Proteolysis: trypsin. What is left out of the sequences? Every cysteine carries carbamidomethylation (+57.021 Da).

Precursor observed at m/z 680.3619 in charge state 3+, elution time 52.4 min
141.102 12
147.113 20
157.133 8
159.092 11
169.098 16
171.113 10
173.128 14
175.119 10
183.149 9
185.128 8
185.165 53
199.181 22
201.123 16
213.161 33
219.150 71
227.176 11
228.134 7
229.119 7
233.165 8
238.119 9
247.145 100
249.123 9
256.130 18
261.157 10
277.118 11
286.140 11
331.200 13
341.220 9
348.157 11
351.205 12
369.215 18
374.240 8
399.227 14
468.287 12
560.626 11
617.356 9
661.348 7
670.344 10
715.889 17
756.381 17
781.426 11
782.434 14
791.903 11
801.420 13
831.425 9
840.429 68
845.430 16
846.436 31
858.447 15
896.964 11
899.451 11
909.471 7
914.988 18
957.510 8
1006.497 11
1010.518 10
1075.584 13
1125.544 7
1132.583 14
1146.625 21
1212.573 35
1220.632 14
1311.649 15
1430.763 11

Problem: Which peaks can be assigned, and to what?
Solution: y1 147.113, y2 261.157, y3 374.240, y5 617.356, y7 909.471, y8 1010.518, y9 1125.544, y10 1212.573, y11 1311.649, y13++ 756.381, y14++ 791.903, y15++ 840.429, y15+++ 560.626, y16++ 896.964, b2 247.145, y15-H2O++ 831.425, a2 219.150, internal PAS-H2O 238.119, internal PAS 256.130, internal IPAS 369.215

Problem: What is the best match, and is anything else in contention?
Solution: VFIPASLVSDTYEKDLNK, 0.99